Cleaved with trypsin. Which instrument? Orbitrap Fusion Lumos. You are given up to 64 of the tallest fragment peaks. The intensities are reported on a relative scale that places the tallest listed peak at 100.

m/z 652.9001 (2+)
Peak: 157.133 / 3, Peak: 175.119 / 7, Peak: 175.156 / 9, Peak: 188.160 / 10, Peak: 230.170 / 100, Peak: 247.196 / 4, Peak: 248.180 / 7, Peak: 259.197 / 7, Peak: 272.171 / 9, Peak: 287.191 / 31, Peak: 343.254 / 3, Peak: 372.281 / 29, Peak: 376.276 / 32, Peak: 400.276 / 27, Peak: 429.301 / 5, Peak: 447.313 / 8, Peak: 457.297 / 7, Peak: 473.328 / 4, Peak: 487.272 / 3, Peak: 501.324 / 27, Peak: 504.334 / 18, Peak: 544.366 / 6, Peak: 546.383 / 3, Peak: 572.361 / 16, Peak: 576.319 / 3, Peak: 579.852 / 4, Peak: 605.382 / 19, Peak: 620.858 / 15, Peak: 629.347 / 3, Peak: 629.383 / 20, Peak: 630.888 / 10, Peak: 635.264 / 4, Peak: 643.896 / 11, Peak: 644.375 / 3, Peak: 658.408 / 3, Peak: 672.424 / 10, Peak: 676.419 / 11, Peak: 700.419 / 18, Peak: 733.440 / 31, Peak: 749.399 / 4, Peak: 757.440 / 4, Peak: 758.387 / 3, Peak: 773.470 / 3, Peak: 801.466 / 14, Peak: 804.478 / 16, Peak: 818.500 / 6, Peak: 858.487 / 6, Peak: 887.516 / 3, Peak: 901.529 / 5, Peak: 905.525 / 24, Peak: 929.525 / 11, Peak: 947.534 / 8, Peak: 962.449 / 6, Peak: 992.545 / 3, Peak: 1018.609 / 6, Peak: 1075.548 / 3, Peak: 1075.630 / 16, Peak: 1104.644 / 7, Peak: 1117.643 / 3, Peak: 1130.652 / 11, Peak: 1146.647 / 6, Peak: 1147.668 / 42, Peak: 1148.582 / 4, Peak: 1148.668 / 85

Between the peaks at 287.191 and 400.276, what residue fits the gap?
The gap amounts to 113.085; the matching residue is leucine or isoleucine (L/I) at residue mass 113.084.

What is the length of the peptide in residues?
10 residues.

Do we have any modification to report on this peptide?
Yes, report a TMT 6/10/11-plex tag on the N-terminus and a TMT 6/10/11-plex tag on K10.

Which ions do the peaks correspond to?
y1 +K[TMT6plex] = 376.276, y2 +A = 447.313, y3 +G = 504.334, y4 +T = 605.382, y5 +A = 676.419, y6 +G = 733.440, y7 +A = 804.478, y8 +T = 905.525, y9 +I = 1018.609, b1 +[TMT6plex]-G = 287.191, b2 +I = 400.276, b3 +T = 501.324, b4 +A = 572.361, b5 +G = 629.383, b6 +A = 700.419, b7 +T = 801.466, b8 +G = 858.487, b9 +A = 929.525, y2-H2O = 429.301, y5-H2O = 658.408, y8-H2O = 887.516, a1 = 259.197, a2 = 372.281, a3 = 473.328, a4 = 544.366, a6 = 672.424, a7 = 773.470, a9 = 901.529, precursor-H2O++ = 643.896, whole tag = 230.170

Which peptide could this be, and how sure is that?
[TMT6plex]-GITAGATGAK[TMT6plex]
Probability: 99%
Alternative assignments: none

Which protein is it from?
Epithelial splicing regulatory protein 1 (Esrp1, Q3US41), residues 13 to 22.

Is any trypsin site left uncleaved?
Zero.